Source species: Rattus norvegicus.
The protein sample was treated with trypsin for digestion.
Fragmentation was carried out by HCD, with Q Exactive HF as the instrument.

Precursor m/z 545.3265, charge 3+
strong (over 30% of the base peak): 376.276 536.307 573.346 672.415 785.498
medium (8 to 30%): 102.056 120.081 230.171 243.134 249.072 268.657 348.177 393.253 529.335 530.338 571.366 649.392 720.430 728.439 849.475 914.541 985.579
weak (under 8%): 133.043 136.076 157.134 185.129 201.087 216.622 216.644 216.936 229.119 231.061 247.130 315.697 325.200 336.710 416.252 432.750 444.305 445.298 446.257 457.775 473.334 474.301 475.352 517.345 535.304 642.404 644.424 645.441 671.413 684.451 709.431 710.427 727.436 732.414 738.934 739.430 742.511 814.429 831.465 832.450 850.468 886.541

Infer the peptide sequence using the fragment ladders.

Since the precursor at m/z 545.3265 has charge 3+, its neutral mass is 1632.958 Da.

y series, reading in from the C-terminus, initial value water plus a proton (19.018):
y1 376.276: +357.258 = K(+229.16)
y2 536.307: +160.031 = C(+57.02)
y3 649.392: +113.085 = L/I
y4 720.430: +71.038 = A
y5 849.475: +129.045 = E
Last y ion to MH+: 784.49 = residues not identified by this step

The b ladder begins at 1.007 (a proton) and is read from the N-terminus:
b2 444.305: +443.298 = a gap that fits L/I + T, after taking off the terminal +229.16 (order open)
b3 573.346: +129.041 = E
b4 672.415: +99.069 = V
b5 785.498: +113.083 = L/I
b6 914.541: +129.043 = E
b7 985.579: +71.038 = A
Delta mass, final b ion to full peptide (MH+ minus water): 630.38 = residues not identified by this step

What the steps support is [443.298]EVLEALC(+57.02)K(+229.16); they leave the rest open. Each L may be isoleucine.

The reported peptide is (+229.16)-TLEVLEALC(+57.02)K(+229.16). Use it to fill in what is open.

443.298 Da is (+229.16)-TL, whose residues add up to 443.295.
Calculated mass 1632.953 Da; observed 1632.958 Da.

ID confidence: 99%
Ions assigned:
536.31 y2
672.42 b4
376.28 y1
573.35 b3
785.50 b5
649.39 y3
914.54 b6
230.17 whole tag
102.06 imm E
985.58 b7
720.43 y4
243.13 int. LE
268.66 y2^2
849.48 y5
133.04 imm C(cam)
157.13 int. AL-28
325.20 y3^2
444.31 b2
644.42 a4
832.45 y5-17
201.09 int. EA
831.47 y5-18
185.13 int. AL
229.12 int. EV
886.54 a6